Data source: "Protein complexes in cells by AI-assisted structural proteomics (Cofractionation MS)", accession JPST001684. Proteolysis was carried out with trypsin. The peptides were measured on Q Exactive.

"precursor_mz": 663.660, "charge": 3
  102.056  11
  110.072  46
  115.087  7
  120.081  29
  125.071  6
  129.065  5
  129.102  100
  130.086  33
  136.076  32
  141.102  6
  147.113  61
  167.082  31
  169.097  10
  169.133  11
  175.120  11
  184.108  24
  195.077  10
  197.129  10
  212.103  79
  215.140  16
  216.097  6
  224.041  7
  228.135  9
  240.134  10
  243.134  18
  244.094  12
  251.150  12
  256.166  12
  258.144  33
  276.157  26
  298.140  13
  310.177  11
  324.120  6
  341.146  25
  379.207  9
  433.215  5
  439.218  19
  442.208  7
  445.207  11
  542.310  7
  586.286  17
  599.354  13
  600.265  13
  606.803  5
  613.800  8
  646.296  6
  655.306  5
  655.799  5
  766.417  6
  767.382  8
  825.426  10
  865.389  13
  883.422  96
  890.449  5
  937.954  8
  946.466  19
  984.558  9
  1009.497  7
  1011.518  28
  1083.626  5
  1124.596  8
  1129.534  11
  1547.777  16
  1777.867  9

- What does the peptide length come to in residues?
  Residue count: 17.

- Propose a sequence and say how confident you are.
  PNETTGQHLKPAEFYEK [confident]

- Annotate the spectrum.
  129.102 is y1-H2O+, 883.422 is y7+, 212.103 is b2+, 147.113 is y1+, 110.072 is immonium H, 258.144 is y2-H2O+, 130.086 is y1-NH3+, 136.076 is immonium Y, 120.081 is immonium F, 1011.518 is y8+, 276.157 is y2+, 341.146 is b3+, 184.108 is a2+, 439.218 is y3+, 946.466 is y16++, 586.286 is y4+, 1547.777 is y13+, 298.140 is internal PAE, 600.265 is b6+, 865.389 is b8+, 251.150 is internal HL, 244.094 is internal NE, 445.207 is internal PAEF, 102.056 is immonium E, 195.077 is b2-NH3+, 169.097 is internal PA, 379.207 is internal QHL, 1777.867 is y15+, 1124.596 is y9+, 767.382 is b14-NH3++, 937.954 is y16-NH3++, 442.208 is y7++, 216.097 is internal NE-CO, 324.120 is b3-NH3+, 141.102 is internal PA-CO, 433.215 is y7-H2O++

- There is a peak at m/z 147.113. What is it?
  The ion at m/z 147.113 is y1+, corresponding to the last residue (K), charge 1+.

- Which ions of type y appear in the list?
  y1, y2, y3, y4, y7, y8, y9, y13, y15 and y16.

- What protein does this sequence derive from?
  tRNA uridine(34) hydroxylase (trhO, O31457), residues 107 to 123.